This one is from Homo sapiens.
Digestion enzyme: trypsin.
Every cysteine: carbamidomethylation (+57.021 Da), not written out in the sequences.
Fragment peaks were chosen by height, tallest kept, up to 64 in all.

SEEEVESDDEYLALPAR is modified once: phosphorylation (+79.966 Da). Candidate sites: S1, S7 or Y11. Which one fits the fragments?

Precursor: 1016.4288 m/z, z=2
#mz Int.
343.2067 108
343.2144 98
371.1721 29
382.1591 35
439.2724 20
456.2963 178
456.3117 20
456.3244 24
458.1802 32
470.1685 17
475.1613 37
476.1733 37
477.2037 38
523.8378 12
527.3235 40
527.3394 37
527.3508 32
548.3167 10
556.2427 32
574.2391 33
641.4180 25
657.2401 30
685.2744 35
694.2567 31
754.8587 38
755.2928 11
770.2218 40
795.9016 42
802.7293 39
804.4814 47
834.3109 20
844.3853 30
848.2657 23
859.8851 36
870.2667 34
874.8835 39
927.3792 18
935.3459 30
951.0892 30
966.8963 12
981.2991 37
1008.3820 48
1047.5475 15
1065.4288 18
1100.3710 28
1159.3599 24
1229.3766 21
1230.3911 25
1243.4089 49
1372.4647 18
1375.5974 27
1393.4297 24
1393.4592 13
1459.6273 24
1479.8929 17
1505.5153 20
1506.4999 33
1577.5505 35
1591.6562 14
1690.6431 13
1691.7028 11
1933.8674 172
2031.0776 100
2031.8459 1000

When tested against b7 at 870.2667, y9 at 1047.5475 and b10 at 1229.3766, the placement at S7 holds and the placement at Y11 does not. Checked against b4 at 475.1613 and b5 at 574.2391: S7 fits, no fit for S1. The modification is assigned to S7: SEEEVES[Phospho]DDEYLALPAR.

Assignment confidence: confident, 98%
Matched peaks:
2031.8459  prec
456.2963  y4
343.2067  y3
527.3235  y5
475.1613  b4
685.2744  b6-18
870.2667  b7
574.2391  b5
1229.3766  b10
439.2724  y4-17
1505.5153  b12
1047.5475  y9
1591.6562  b14-98